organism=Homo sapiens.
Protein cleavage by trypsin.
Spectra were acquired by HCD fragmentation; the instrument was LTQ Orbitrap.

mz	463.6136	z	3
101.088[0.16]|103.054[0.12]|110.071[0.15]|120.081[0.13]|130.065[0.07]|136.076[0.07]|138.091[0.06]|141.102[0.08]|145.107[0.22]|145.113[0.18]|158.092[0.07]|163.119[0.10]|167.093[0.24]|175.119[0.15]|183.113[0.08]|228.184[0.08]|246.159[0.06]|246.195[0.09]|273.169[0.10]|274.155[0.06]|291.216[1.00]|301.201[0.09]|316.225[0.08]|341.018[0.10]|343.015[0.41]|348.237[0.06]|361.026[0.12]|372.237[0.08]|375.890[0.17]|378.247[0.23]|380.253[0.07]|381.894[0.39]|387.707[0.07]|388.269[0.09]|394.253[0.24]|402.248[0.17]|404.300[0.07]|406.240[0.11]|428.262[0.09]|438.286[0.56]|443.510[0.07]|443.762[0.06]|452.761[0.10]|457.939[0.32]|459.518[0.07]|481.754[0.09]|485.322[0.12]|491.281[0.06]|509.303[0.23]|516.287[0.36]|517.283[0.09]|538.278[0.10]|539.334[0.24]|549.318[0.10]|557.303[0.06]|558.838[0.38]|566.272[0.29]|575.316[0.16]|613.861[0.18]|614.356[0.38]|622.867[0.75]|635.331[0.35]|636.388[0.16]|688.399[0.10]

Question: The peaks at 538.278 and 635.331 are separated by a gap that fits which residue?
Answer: A difference of 97.053 is observed; it matches proline (P), residue mass 97.053.

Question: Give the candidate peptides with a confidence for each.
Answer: (itraq4)-QVLIRPC(cam)SK(itraq4)
How sure: high, 99%

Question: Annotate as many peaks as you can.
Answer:
291.216	y1
558.838	y8++
635.331	y4
457.939	precursor-NH3+++
509.303	y7++
378.247	y2
485.322	b3
452.761	y6++
538.278	y3
273.169	b1
372.237	b2
387.707	y5-NH3++

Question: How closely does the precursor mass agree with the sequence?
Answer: By calculation the m/z is 463.6144, which means an error of -1.7 ppm.

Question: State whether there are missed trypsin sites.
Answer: Zero missed sites.

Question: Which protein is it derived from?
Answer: Small ribosomal subunit protein uS8 (RPS15A, P62244), residues 24 to 32.

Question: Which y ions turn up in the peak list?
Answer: y1, y2, y3, y4, y6, y7 and y8.